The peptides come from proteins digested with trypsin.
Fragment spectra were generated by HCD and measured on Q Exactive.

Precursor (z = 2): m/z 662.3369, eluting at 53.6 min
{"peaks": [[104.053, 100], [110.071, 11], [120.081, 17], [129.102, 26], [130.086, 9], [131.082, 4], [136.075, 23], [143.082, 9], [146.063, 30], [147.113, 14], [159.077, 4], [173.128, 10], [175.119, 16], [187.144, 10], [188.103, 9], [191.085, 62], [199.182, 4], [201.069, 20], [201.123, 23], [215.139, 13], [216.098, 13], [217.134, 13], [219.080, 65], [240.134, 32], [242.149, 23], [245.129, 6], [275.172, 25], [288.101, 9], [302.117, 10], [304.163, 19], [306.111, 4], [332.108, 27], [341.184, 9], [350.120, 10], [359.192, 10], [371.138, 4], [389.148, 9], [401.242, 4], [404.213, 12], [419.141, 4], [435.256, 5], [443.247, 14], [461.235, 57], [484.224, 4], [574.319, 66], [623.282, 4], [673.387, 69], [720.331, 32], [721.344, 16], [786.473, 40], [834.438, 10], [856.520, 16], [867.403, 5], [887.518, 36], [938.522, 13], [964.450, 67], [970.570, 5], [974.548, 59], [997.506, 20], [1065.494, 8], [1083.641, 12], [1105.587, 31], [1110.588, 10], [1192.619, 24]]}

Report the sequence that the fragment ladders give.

Precursor (2+) at m/z 662.3369: neutral mass 1322.659 Da.

y ions read from the C-terminal end; the starting point is water plus a proton (19.018):
y1 147.113: +128.095 = K
y 275.172: +128.059 = a gap that could be Q, or A + G
y 404.213: +129.041 = E
y 461.235: +57.022 = G
y 574.319: +113.084 = L/I
y 673.387: +99.068 = V
y 786.473: +113.086 = L/I
y 887.518: +101.045 = T
y 974.548: +87.030 = S
y 1105.587: +131.039 = M
y 1192.619: +87.032 = S
MH+ exceeds the last y ion by 131.05, corresponding to M

Take a proton (1.007) as the start and read the b series from the N-terminus:
b2 219.080: +218.073 = a gap that could be A + M(+15.99), or M + S
b3 350.120: +131.040 = M

Putting the steps together: MSMSTLVLGE(128.059 Da)K. This is not a full sequence. I and L are not distinguished.

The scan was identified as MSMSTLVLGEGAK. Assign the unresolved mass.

- GA: calculated 128.059, observed 128.059
Peptide mass: 1322.657 Da (calculated).

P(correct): 99%
Fragment ions: 147.113 y1 | 275.172 y3 | 404.213 y4 | 461.235 y5 | 574.319 y6 | 673.387 y7 | 786.473 y8 | 887.518 y9 | 974.548 y10 | 1105.587 y11 | 1192.619 y12 | 219.080 b2 | 350.120 b3 | 129.102 y1-H2O | 130.086 y1-NH3 | 201.123 y2-NH3 | 435.256 y9-H2O++ | 201.069 b2-H2O | 332.108 b3-H2O | 419.141 b4-H2O | 191.085 a2 | 187.144 int(TL-CO) | 215.139 int(TL) | 288.101 int(SMS-H2O) | 306.111 int(SMS) | 401.242 int(STLV) | 104.053 M immonium
Another precursor seems to contribute: GTVTPFPGFDER, 2+, precursor 661.82. Ions: 159.077 b2 | 175.119 y1 | 304.163 y2 | 359.192 b4 | 623.282 y5 | 720.331 y6 | 867.403 y7 | 964.450 y8 | 1065.494 y9